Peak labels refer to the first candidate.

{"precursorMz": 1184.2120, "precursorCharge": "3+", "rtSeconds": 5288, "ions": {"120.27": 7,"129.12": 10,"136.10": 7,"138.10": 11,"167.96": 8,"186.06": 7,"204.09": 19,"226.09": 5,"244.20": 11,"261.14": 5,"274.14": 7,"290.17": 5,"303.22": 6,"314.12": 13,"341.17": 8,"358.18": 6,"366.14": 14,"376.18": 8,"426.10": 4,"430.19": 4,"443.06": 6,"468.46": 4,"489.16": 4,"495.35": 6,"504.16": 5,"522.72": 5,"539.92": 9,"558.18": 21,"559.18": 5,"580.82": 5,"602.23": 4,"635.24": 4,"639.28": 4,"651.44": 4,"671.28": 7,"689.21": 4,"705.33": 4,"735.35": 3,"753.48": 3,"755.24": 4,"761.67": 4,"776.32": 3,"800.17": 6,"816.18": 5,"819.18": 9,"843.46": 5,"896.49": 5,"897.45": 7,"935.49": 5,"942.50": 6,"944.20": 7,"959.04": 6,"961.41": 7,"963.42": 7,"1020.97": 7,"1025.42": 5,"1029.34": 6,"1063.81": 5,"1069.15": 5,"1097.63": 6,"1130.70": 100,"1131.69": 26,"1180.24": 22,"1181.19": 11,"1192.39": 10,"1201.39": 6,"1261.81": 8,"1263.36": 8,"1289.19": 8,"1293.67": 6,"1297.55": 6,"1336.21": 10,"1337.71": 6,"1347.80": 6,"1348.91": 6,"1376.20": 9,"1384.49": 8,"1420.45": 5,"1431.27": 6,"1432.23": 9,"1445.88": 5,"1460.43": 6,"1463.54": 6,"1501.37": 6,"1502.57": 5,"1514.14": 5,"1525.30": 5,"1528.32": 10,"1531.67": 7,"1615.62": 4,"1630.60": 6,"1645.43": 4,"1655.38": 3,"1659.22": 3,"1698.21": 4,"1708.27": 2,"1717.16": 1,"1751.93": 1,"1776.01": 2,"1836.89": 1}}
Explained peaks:
120.27 imm F
136.10 imm Y
303.22 y2
314.12 b3
426.10 b4-NH3
443.06 b4
558.18 b5
559.18 b5 13C
580.82 y9++
671.28 b6
689.21 y5
800.17 b7
896.49 y14++
1025.42 y16++
1029.34 b9
1130.70 y18++
1180.24 y19++
1192.39 b10
1261.81 y20++
1376.20 y22++
1630.60 b14
Putative IDs:
  (pyro)-QAMEDLEDNYVPLEEFQVEQDKVEEKEQR, probability 0.99
Mods: cyclisation to pyroglutamate on the N-terminus
Error: +1.4 ppm
Matched intensity: 34%
Neutral mass: 3549.614 Da
Stretches of unproven order: Q1-M3, D8-N9, P12-L13, F16-Q20, D21-E24, E25-E27, Q28-R29

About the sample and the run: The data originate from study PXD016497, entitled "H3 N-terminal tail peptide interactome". The sample under study is from Xenopus laevis. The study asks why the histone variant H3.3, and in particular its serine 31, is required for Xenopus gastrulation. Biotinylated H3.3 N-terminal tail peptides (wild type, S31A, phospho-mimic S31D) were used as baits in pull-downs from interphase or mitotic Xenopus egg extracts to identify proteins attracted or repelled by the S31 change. Sample details: material: egg extract; extract: biotinylated H3.3 N-terminal tail peptide pull-down, streptavidin beads. Enzyme: trypsin. Instrument and fragmentation method: Orbitrap Fusion, HCD. Low-resolution MS/MS; allow 0.5 m/z on fragment masses.